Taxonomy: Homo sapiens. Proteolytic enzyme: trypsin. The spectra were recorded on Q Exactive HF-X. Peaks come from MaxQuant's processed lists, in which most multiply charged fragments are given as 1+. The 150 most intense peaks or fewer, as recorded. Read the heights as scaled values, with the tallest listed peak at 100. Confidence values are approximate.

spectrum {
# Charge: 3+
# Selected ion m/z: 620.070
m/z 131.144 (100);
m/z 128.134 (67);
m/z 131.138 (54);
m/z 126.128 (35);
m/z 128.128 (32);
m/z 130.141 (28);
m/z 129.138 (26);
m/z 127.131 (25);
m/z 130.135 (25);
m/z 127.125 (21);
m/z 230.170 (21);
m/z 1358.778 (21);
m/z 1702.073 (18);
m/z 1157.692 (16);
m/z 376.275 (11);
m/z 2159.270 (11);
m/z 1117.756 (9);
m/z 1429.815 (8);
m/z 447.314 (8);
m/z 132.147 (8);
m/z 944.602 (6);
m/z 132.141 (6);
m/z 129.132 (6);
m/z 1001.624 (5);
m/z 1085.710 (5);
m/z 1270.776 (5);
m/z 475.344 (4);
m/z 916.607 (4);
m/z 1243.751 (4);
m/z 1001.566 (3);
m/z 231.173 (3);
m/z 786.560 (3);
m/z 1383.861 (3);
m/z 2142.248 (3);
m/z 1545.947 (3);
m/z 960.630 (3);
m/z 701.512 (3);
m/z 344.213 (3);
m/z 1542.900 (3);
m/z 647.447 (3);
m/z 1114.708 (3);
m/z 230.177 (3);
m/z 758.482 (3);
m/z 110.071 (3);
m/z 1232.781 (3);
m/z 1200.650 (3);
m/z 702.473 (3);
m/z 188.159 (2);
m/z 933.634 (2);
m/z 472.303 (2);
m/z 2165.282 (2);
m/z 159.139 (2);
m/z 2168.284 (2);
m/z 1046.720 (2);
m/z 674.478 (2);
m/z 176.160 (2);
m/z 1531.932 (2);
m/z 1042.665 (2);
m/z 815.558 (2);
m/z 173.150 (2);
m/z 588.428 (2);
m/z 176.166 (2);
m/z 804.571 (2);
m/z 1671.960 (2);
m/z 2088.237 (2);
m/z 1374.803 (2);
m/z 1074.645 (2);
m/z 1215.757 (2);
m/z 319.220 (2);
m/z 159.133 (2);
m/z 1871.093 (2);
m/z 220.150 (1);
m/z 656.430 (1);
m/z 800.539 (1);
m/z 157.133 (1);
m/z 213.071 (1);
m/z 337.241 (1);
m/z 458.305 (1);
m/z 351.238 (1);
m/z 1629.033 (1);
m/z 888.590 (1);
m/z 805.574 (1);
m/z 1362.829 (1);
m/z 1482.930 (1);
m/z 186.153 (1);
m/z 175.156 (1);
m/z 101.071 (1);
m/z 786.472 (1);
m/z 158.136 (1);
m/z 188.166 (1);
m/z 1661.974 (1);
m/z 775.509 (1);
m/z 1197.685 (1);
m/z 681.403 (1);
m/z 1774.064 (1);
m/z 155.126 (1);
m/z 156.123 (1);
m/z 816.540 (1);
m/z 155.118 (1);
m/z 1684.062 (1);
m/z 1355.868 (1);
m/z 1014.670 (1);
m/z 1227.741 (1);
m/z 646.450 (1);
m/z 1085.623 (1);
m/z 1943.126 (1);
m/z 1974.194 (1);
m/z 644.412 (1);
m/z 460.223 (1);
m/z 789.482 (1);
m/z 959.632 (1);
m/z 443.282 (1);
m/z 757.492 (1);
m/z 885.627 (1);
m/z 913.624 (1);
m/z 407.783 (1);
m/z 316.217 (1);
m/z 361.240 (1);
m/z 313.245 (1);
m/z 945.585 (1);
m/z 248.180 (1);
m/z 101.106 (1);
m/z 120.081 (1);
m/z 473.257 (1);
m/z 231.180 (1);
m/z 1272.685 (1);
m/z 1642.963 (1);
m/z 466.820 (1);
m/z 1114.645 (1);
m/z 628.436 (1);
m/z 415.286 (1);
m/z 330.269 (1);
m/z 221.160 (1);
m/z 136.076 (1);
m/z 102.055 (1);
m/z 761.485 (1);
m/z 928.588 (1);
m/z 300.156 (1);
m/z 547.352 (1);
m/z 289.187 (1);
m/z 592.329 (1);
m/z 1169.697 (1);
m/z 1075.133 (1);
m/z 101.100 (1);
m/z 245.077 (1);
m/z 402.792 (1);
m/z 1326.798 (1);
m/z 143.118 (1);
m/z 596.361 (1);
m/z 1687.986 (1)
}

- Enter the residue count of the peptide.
  Number of residues: 11.

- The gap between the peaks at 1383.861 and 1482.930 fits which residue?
  It works out to 99.069, which fits valine (V) (residue mass 99.068).

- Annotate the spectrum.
  102.055 = Imm-E, 126.128 = tag reporter, 127.125 = tag reporter, 127.131 = tag reporter, 128.128 = tag reporter, 128.134 = tag reporter, 129.132 = tag reporter, 129.138 = tag reporter, 130.135 = tag reporter, 130.141 = tag reporter, 131.138 = tag reporter, 131.144 = tag reporter, 132.141 = tag reporter 13C, 132.147 = tag reporter 13C, 230.170 = tag ion, 231.173 = tag ion 13C, 316.217 = a2, 344.213 = b2, 376.275 = y1, 415.286 = a3, 443.282 = b3, 475.344 = y2, 588.428 = y3, 701.512 = y4, 800.539 = b4, 816.540 = y5, 885.627 = a5, 913.624 = b5, 945.585 = y6, 1014.670 = a6, 1042.665 = b6, 1157.692 = b7, 1270.776 = b8, 1355.868 = a9, 1383.861 = b9, 1482.930 = b10

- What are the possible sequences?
  1) (tmt)-GGVK(tmt)LEDLIVK(tmt) (99%)

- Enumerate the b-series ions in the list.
  b2, b3, b4, b5, b6, b7, b8, b9 and b10.

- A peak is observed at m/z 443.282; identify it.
  Identity of m/z 443.282: b3 - the first 3 residues (GGV), charge 1+.

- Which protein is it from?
  Acetyl-CoA acetyltransferase, mitochondrial (ACAT1, P24752), residues 171 to 181.